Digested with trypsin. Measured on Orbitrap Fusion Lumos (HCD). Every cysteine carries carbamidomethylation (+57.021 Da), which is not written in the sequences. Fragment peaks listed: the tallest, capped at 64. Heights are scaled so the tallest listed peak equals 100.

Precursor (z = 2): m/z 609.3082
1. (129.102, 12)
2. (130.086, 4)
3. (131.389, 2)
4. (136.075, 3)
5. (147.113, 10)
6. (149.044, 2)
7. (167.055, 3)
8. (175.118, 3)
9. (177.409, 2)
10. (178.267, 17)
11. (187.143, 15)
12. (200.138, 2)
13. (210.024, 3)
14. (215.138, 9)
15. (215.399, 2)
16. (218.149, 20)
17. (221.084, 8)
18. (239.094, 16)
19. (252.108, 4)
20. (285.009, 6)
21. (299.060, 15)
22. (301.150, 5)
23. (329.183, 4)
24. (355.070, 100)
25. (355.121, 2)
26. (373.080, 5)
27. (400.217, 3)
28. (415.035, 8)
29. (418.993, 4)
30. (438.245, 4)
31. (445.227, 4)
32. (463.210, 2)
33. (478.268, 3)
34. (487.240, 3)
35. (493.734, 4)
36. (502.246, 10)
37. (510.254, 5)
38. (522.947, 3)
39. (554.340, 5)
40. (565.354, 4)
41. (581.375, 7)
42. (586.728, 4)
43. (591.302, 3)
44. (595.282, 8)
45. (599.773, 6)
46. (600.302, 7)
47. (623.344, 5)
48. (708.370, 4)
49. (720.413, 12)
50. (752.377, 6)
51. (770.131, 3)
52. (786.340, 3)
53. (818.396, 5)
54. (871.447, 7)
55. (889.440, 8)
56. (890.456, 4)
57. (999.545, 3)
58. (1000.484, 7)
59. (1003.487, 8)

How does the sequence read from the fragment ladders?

The precursor m/z of 609.3082 at charge 2+ translates to a neutral mass of 1216.602 Da.

y ions, from the C-terminus, starting at water plus a proton (19.018):
y1 147.113: +128.095 = K
y2 218.149: +71.036 = A
y4 510.254: +292.105 = tentatively E + Y, order unknown
y5 623.344: +113.090 = L/I
y6 752.377: +129.033 = E
y7 889.440: +137.063 = H
y8 1003.487: +114.047 = N
Interval from the last y ion to the full peptide (MH+): 214.12 = tentatively L/I + T, order unknown

Stepping through the b ions from the N-terminus, beginning from a proton (1.007):
b2 215.138: +214.131 = tentatively L/I + T, order unknown
b3 329.183: +114.045 = N
b5 595.282: +266.099 = tentatively E + H, order unknown
b6 708.370: +113.088 = L/I
b7 871.447: +163.077 = Y
b8 1000.484: +129.037 = E
What is left from the last b ion to MH+ less water: 199.11 = tentatively A + K, or A + Q, order unknown

From these steps alone: (214.131 Da)NHELYEAK. Mass does not tell L from I, so L stands for either.

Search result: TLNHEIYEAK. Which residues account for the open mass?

214.131 = TL (calculated 214.132)
Its calculated mass is 1216.609 Da, and the precursor gives 1216.602.

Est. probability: 0.99
Assigned peaks:
129.102  y1-H2O
130.086  y1-NH3
136.075  immonium Y
147.113  y1
187.143  a2
200.138  y2-H2O
215.138  b2
218.149  y2
329.183  b3
445.227  y7++
493.734  y8-NH3++
502.246  y8++
510.254  y4
595.282  b5
600.302  p-H2O++
623.344  y5
708.370  b6
752.377  y6
871.447  b7
889.440  y7
1000.484  b8
1003.487  y8